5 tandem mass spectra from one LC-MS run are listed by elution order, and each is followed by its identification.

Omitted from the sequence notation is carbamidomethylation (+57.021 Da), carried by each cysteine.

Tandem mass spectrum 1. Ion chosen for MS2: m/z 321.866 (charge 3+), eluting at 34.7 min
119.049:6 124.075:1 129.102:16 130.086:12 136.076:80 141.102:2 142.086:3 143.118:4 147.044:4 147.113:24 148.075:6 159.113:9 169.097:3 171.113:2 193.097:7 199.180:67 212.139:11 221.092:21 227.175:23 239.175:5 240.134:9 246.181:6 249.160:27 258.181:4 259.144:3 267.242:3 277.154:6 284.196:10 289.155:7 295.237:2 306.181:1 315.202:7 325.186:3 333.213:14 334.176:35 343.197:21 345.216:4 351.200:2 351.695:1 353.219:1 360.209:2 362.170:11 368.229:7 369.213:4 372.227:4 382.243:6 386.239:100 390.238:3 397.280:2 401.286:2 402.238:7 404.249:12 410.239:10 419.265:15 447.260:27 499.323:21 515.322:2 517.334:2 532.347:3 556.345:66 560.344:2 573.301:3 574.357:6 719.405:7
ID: LLYGLASVK - 99%
Modifications: none
Protein match: Glutamyl aminopeptidase (ENPEP, Q07075)
Location: 819-827
Assignments: 386.239: y4-H2O, 136.076: Imm-Y, 199.180: a2, 556.345: y6-H2O, 334.176: int(LYG), 447.260: b4, 249.160: int(LY-CO), 147.113: y1, 227.175: b2, 221.092: int(YG), 499.323: y5-H2O, 129.102: y1-H2O, 419.265: a4, 333.213: y3, 404.249: y4, 130.086: y1-NH3, 315.202: y3-H2O, 719.405: y7-H2O, 193.097: int(YG-CO), 277.154: int(LY), 246.181: y2, 574.357: y6, 143.118: int(GL-CO), 372.227: b3-H2O, 369.213: y7^2, 532.347: a5, 390.238: b3, 517.334: y5, 171.113: int(GL), 560.344: b5, 360.209: y7-H2O^2

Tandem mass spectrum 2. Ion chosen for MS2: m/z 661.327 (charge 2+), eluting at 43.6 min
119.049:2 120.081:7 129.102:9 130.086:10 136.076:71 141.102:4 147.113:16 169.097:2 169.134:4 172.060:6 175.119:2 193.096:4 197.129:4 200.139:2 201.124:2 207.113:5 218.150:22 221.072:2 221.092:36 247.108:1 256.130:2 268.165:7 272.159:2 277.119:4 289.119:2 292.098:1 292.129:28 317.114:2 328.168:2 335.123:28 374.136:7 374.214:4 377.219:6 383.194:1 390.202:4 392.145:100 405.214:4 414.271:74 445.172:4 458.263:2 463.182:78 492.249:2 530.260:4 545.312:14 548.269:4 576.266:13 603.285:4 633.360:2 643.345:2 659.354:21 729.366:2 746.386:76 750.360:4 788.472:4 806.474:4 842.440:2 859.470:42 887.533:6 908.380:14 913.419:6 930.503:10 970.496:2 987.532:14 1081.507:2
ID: (+42.01)-EYGALSNMPVAK - 99%
Modifications: acetylation on the N-terminus
Protein match: Glutamyl aminopeptidase (ENPEP, Q07075)
Location: 252-263
Assignments: 392.145: b3, 463.182: b4, 746.386: y7, 414.271: y4, 136.076: Imm-Y, 859.470: y8, 221.092: int(YG), 335.123: b2, 292.129: int(YGA), 218.150: y2, 659.354: y6, 147.113: y1, 545.312: y5, 908.380: b8, 987.532: y10, 576.266: b5, 930.503: y9, 130.086: y1-NH3, 129.102: y1-H2O, 374.136: b3-H2O, 268.165: int(PVA), 172.060: b1, 445.172: b4-H2O, 169.134: int(PV-CO), 197.129: int(PV), 548.269: a5, 405.214: int(YGAL), 193.096: int(YG-CO), 200.139: y2-H2O, 842.440: y8-NH3, 729.366: y7-NH3, 317.114: b2-H2O, 201.124: y2-NH3, 272.159: int(ALS), 970.496: y10-NH3, 328.168: int(MPV)

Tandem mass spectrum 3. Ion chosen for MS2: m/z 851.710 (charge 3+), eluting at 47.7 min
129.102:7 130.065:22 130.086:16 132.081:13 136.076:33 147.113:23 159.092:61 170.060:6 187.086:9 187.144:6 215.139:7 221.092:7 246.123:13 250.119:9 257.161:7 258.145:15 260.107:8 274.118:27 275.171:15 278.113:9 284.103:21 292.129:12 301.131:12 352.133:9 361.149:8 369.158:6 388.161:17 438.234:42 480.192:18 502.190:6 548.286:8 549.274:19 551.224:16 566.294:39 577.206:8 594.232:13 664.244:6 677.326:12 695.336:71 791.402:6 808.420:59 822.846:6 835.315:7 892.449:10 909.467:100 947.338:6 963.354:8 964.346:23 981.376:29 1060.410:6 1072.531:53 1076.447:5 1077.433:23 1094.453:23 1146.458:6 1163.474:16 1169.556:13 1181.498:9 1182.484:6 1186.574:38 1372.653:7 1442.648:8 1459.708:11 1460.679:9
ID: YGMQNSGNEISWNYTLEQYQK - 90%
Modifications: none
Protein match: Glutamyl aminopeptidase (ENPEP, Q07075)
Location: 789-809
Assignments: 909.467: y7, 695.336: y5, 159.092: Imm-W, 808.420: y6, 1072.531: y8, 438.234: y3, 566.294: y4, 1186.574: y9, 136.076: Imm-Y, 981.376: b9, 274.118: int(SW), 964.346: b9-NH3, 147.113: y1, 1094.453: b10, 1077.433: b10-NH3, 480.192: b4, 388.161: int(SWN), 1163.474: b11-H2O, 551.224: int(SWNY), 130.086: y1-NH3, 258.145: y2-NH3, 275.171: y2, 1169.556: y9-NH3, 246.123: int(SW-CO), 594.232: b5, 301.131: int(WN), 292.129: int(QY), 677.326: y5-H2O, 892.449: y7-NH3, 1181.498: b11, 278.113: int(NY), 250.119: int(NY-CO), 352.133: b3, 577.206: b5-NH3, 260.107: int(MQ), 548.286: y4-H2O, 1442.648: y11-NH3, 963.354: b9-H2O, 215.139: int(TL), 1372.653: y10, 129.102: y1-H2O, 221.092: b2, 257.161: y2-H2O, 664.244: b6-NH3, 187.144: int(TL-CO), 1076.447: b10-H2O

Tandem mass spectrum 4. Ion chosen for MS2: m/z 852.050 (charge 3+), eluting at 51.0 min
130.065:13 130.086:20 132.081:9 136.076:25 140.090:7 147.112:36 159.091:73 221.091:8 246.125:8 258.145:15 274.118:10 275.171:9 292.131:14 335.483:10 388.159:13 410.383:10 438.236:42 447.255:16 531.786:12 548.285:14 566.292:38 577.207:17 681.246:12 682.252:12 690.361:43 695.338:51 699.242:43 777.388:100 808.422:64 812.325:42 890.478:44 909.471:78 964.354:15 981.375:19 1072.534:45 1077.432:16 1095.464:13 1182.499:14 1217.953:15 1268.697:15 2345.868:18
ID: YGMQNSGNEISWNYTLEQYQK via the M+1 peak - 90%
Modifications: none
Protein match: Glutamyl aminopeptidase (ENPEP, Q07075)
Location: 789-809
Assignments: 909.471: y7, 159.091: Imm-W, 808.422: y6, 695.338: y5, 1072.534: y8, 438.236: y3, 566.292: y4, 147.112: y1, 136.076: Imm-Y, 130.086: y1-NH3, 981.375: b9, 577.207: b5-NH3, 1077.432: b10-NH3, 964.354: b9-NH3, 258.145: y2-NH3, 292.131: int(QY), 548.285: y4-H2O, 388.159: int(SWN), 274.118: int(SW), 275.171: y2, 246.125: int(SW-CO), 221.091: b2

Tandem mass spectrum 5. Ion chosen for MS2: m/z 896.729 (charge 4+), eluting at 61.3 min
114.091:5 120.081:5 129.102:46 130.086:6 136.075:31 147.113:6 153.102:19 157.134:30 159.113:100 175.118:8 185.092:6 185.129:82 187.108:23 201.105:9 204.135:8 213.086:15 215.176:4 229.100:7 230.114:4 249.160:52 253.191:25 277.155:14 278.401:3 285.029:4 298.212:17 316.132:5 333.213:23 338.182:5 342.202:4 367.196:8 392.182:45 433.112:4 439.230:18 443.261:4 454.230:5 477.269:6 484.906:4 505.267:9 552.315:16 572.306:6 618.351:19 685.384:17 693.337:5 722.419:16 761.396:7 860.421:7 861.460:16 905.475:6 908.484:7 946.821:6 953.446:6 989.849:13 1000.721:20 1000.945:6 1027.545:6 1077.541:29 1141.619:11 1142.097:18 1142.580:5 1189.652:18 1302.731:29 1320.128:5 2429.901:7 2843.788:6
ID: YLDLLKDTNLIKTQDVFTVIRYISYNSYGK - 90%
Modifications: none
Protein match: Glutamyl aminopeptidase (ENPEP, Q07075)
Location: 835-864
Assignments: 249.160: a2, 129.102: y1-H2O, 392.182: b3, 136.075: Imm-Y, 1077.541: y18^2, 1302.731: b11, 187.108: y2-NH3, 618.351: b5, 1189.652: b10, 861.460: b7, 277.155: b2, 505.267: b4, 367.196: y3, 204.135: y2, 761.396: y19^3, 908.484: y23^3, 477.269: a4, 147.113: y1, 130.086: y1-NH3, 905.475: y15^2, 946.821: y24^3, 454.230: y4, 120.081: Imm-F, 342.202: int(LDL)

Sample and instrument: The sample derives from Homo sapiens. Digest: trypsin. Fragmentation method: HCD.